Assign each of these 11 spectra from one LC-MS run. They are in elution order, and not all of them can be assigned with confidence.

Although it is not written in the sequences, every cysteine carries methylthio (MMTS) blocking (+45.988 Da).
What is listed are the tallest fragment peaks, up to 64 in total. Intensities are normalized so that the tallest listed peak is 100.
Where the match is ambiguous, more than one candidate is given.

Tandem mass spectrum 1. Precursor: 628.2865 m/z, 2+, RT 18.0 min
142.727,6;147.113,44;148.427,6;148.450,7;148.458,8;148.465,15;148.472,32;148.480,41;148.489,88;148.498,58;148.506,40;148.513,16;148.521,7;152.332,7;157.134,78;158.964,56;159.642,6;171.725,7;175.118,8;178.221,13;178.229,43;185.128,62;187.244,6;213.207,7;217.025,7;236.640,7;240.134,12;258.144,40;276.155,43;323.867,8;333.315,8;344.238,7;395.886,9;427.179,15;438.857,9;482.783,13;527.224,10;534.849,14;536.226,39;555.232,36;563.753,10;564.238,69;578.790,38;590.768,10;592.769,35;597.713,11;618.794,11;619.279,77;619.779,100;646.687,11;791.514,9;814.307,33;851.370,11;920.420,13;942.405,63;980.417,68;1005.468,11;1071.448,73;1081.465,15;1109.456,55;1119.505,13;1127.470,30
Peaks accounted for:
- y1, 147.11
- a2, 157.13
- b2, 185.13
- y2-H2O, 258.14
- y2, 276.16
- y3, 427.18
- y8-H2O(2+), 527.22
- y8(2+), 536.23
- b9(2+), 555.23
- y9(2+), 592.77
- p-H2O(2+), 619.28
- p-NH3(2+), 619.78
- y6, 814.31
- y7, 942.41
- b8, 980.42
- y8, 1071.45
- a9, 1081.47
- b9, 1109.46
Top hit: ALEKEEEEEK with a sodium ion in place of a proton (+21.982 Da); the site is not settled, probability 0.90
Precursor neutral mass: 1254.558 Da

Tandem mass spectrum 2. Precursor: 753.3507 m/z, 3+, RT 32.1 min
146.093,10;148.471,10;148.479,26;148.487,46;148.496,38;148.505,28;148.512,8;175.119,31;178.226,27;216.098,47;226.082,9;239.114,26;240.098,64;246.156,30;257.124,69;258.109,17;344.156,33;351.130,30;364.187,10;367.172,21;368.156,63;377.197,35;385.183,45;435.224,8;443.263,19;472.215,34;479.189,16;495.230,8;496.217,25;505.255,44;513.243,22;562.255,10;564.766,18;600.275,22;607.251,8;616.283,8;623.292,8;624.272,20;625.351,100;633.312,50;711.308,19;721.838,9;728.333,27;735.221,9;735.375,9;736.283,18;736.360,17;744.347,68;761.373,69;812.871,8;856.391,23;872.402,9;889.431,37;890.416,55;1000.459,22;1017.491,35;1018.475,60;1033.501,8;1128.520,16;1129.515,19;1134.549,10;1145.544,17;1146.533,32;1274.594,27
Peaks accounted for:
- y1, 175.12
- b2, 216.10
- y2, 246.16
- int(QQ), 257.12
- int(QQ(+0.98)), 258.11
- b3, 344.16
- y3, 377.20
- int(QQQ), 385.18
- b4, 472.22
- y4, 505.26
- int(QQQQ), 513.24
- b5, 600.28
- y5-NH3, 616.28
- y5, 633.31
- b6-NH3, 711.31
- b6, 728.33
- y6-NH3, 744.35
- y6, 761.37
- b7, 856.39
- y7-NH3, 872.40
- y7, 889.43
- y8, 1018.48
- y9-NH3, 1129.52
- y9, 1146.53
- y10, 1274.59
Top hit: SQQQQQQQQQQ(+0.98)QQQQMAR, probability 0.40; alternatively SQQQQQQQQQ(+0.98)QQQQQMAR, probability 0.20; alternatively SQQQQQQQQQQQ(+0.98)QQQMAR, probability 0.20; alternatively SQQQQQQQQ(+0.98)QQQQQQMAR, probability 0.15
These differ only in where the modification sits.
Precursor neutral mass: 2257.030 Da

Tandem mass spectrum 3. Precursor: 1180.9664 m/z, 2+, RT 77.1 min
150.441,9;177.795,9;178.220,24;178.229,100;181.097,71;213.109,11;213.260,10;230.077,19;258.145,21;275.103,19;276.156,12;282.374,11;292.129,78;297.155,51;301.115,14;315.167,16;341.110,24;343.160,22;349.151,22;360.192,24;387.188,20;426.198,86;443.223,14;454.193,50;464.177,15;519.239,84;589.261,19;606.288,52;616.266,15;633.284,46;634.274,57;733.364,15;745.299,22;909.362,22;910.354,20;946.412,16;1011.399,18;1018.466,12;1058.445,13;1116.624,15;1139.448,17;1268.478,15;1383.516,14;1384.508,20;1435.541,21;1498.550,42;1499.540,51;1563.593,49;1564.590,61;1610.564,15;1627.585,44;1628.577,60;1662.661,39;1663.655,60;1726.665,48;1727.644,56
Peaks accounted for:
- int(GDG), 230.08
- y2-H2O, 258.15
- b2-NH3, 275.10
- y2, 276.16
- b2, 292.13
- int(QGD), 301.12
- int(GDGI), 343.16
- b3, 349.15
- y3-H2O, 387.19
- b4, 464.18
- y4, 519.24
- a6, 606.29
- b6-H2O, 616.27
- y5, 633.28
- b6, 634.27
- b7, 733.36
- y6-NH3, 745.30
- y7, 909.36
- y8-CH4SO, 946.41
- y9, 1139.45
- y10, 1268.48
- y11, 1383.52
- y11 isotope, 1384.51
- y12, 1498.55
- y13-CH4SO, 1563.59
- y13-CH4SO isotope, 1564.59
- y13-NH3, 1610.56
- y13, 1627.59
- y13 isotope, 1628.58
- y14-CH4SO, 1662.66
- b15-CH4SO, 1663.66
- y14, 1726.67
- b15, 1727.64
Top hit: YQGDGIVEDDEETM(+15.99)ENNEEK with an M+1 precursor, probability 0.20; alternatively YQGDGIVEDDEETM(+15.99)EN(+0.98)NEEK, probability 0.05; alternatively something unlisted, probability 0.75
The extra dalton could be deamidation or an isotope peak.
Precursor neutral mass: 2359.918 Da (M+1 peak)

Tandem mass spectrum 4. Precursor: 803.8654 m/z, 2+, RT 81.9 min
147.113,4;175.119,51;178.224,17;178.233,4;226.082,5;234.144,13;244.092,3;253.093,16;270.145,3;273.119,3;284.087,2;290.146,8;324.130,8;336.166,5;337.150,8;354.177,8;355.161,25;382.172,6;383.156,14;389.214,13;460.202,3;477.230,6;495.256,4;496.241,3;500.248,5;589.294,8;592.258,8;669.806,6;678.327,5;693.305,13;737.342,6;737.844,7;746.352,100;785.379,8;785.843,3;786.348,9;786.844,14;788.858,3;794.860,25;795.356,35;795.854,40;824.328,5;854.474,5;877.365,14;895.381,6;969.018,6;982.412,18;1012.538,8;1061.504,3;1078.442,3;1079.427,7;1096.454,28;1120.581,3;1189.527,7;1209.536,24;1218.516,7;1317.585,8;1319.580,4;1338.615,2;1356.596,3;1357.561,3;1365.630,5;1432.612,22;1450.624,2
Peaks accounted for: no assignments
Top hit: none found
Precursor neutral mass: 1605.716 Da

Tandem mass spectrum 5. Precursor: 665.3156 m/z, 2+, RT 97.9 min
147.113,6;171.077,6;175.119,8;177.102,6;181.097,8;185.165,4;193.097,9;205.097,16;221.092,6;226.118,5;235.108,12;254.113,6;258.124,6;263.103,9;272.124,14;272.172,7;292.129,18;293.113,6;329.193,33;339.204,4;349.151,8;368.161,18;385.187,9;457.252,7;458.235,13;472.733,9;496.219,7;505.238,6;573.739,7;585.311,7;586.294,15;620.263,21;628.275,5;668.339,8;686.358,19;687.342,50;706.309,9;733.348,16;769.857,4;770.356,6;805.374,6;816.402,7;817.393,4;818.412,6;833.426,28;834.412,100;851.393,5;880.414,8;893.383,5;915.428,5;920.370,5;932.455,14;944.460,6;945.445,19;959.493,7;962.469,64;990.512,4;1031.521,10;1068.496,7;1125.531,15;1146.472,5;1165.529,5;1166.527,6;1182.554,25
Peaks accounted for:
- y1, 175.12
- a2, 177.10
- int(GY-CO), 193.10
- b2, 205.10
- int(GY), 221.09
- y2, 272.17
- int(YQ), 292.13
- y3, 329.19
- int(GYQ), 349.15
- b3, 368.16
- y4, 458.24
- y8-H2O(2+), 472.73
- b4, 496.22
- int(QFTQ), 505.24
- y5, 586.29
- y6, 687.34
- y7-H2O, 816.40
- y7, 834.41
- y8-H2O, 944.46
- y8-NH3, 945.45
- y8, 962.47
- y9, 1125.53
- y10-NH3, 1165.53
- y10-NH3 isotope, 1166.53
- y10, 1182.55
Top hit: FGYQFTQQ(+0.98)GPR, probability 0.60; alternatively FGYQFTQ(+0.98)QGPR, probability 0.35
These differ only in where the modification sits.
Precursor neutral mass: 1328.617 Da

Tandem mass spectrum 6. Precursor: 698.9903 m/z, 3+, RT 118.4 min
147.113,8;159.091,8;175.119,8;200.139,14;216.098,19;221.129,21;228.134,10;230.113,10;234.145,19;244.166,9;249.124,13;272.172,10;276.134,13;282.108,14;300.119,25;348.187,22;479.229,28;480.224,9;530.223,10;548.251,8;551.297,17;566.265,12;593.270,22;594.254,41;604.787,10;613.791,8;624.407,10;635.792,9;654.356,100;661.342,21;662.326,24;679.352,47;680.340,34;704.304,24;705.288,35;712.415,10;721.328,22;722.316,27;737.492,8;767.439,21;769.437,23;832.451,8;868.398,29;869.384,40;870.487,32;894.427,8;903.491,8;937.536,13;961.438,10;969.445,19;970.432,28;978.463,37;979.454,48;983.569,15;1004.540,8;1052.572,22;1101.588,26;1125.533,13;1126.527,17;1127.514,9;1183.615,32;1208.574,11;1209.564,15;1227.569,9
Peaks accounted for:
- y1, 147.11
- a2, 200.14
- int(FT-CO), 221.13
- b2, 228.13
- y2, 234.15
- int(FT), 249.12
- int(FQ), 276.13
- int(PSD-H2O), 282.11
- int(PSD), 300.12
- y3, 348.19
- b5, 566.27
- y5, 594.25
- b11-H2O(2+), 604.79
- b11(2+), 613.79
- b6-H2O, 661.34
- b6-NH3, 662.33
- b6, 679.35
- y6-H2O, 704.30
- y6-NH3, 705.29
- y6, 722.32
- y15-H2O(2+), 868.40
- y7, 869.38
- b9-NH3, 961.44
- y8, 970.43
- b9, 978.46
- b10, 1125.53
- b10 isotope, 1126.53
- b11-H2O, 1208.57
Top hit: NLNHSLPSDFTFQN(+0.98)MNSK, probability 0.85; alternatively NLNHSLPSDFTFQ(+0.98)NMNSK, probability 0.10
These differ only in where the modification sits.
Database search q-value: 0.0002
Precursor neutral mass: 2093.949 Da

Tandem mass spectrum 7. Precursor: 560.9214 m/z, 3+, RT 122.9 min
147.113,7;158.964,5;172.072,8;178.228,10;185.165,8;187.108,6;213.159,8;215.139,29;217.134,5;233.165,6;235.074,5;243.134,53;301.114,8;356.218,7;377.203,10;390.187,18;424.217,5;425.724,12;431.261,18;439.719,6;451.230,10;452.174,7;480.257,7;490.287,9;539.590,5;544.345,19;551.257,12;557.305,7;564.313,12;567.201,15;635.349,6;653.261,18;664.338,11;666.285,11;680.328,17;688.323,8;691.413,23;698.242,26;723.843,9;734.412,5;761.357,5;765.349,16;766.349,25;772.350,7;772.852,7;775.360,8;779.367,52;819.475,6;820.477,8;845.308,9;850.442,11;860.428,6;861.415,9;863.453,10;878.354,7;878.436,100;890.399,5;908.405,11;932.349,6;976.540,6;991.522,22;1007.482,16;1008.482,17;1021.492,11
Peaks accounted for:
- y1, 147.11
- b2, 235.07
- y3, 377.20
- y8-NH3(2+), 480.26
- y4, 490.29
- p-CH4SO(3+), 539.59
- y9(2+), 557.31
- y11(2+), 680.33
- y12(2+), 723.84
- y6, 734.41
- y7, 863.45
- y8, 976.54
Top hit: M(+15.99)SSPCHIEMILTEK, probability 0.90
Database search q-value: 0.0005
Precursor neutral mass: 1679.742 Da
Peptide ends: one end was not made by the enzyme

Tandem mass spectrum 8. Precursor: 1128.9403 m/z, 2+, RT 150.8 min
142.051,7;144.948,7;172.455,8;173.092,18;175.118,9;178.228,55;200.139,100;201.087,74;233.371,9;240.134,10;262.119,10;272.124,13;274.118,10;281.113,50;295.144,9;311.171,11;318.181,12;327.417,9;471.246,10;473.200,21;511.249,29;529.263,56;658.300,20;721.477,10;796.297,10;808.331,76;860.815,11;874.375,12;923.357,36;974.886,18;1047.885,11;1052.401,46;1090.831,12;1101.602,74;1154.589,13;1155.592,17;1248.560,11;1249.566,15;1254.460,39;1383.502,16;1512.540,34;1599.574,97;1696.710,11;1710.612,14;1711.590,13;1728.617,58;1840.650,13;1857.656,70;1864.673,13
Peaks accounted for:
- a2, 173.09
- int(AK), 200.14
- b2, 201.09
- int(GFG), 262.12
- b3, 272.12
- int(FGL), 318.18
- y4, 473.20
- b5-H2O, 511.25
- b5, 529.26
- b6, 658.30
- y7, 808.33
- b8, 874.38
- y8, 923.36
- y9, 1052.40
- y11, 1254.46
- y12, 1383.50
- y13, 1512.54
- y14, 1599.57
- y15-H2O, 1710.61
- y15, 1728.62
- y16, 1857.66
Top hit: AEAKEESEESDEDMGFGLFD plus a sodium ion in place of a proton (+21.982 Da), site not determined, probability 0.90
Precursor neutral mass: 2255.866 Da

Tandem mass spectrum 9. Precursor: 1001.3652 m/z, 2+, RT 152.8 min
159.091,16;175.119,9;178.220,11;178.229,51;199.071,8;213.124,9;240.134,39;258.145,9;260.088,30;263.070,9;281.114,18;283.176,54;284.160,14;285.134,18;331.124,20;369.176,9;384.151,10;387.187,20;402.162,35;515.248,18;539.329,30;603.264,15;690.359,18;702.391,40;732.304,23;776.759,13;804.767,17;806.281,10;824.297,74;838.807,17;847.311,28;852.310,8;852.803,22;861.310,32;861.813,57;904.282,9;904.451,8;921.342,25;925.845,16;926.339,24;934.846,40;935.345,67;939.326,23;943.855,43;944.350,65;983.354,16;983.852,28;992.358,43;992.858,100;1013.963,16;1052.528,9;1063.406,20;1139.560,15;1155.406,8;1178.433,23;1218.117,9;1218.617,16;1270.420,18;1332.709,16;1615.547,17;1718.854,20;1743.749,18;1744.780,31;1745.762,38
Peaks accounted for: no assignments
Top hit: none found
Precursor neutral mass: 2000.716 Da

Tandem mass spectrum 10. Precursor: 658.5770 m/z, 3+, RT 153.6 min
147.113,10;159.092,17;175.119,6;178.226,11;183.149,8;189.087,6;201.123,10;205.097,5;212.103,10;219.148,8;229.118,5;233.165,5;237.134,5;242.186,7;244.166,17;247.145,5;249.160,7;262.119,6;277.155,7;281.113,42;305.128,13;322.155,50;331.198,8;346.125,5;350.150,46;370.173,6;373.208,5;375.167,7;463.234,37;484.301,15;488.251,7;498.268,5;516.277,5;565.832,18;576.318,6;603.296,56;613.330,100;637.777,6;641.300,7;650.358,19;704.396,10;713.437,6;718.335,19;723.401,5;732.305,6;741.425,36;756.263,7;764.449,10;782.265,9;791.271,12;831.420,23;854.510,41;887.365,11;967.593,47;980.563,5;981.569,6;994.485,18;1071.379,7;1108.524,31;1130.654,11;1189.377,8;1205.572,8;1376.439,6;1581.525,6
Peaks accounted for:
- y2, 281.11
- b6, 756.26
- b14-NH3(2+), 782.27
- b12, 1376.44
Top hit: KEESEESDDDMGFGLFD and an aluminium ion in place of three protons (+23.958 Da), position not fixed by the fragments, probability 0.40; alternatively something unlisted, probability 0.60
Precursor neutral mass: 1972.709 Da

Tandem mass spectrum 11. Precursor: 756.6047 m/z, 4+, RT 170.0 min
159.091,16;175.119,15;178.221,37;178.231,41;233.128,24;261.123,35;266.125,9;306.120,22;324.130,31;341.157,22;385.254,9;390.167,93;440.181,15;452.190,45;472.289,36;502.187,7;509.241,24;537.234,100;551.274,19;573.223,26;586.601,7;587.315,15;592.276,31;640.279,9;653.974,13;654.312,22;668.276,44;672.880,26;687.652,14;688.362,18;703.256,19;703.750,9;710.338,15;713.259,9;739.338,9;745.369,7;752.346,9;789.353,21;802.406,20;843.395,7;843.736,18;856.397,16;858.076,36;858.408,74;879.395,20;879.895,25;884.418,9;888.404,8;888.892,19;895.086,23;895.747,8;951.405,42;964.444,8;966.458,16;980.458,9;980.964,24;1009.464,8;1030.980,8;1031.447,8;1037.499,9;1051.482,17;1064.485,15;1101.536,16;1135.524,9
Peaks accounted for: no assignments
Top hit: no confident match
Precursor neutral mass: 3022.390 Da

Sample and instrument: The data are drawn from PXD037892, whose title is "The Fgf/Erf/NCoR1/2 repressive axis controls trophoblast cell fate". The sample under study is from Mus musculus. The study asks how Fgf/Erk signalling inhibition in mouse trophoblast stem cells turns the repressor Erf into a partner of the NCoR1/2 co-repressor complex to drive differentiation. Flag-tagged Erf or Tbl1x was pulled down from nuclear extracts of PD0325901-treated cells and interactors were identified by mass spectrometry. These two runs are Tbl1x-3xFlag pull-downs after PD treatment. Conditions of this sample: strain: TSGFP trophoblast stem cell line; material: trophoblast stem cells; genotype: Tbl1x-3xFlag overexpression; treatment: PD0325901; dose: 3 µM; extract: anti-FLAG co-immunoprecipitation of nuclear extract, on-bead digest; method: Orbitrap Fusion Lumos. The digest was prepared with trypsin. Fragmentation method: HCD.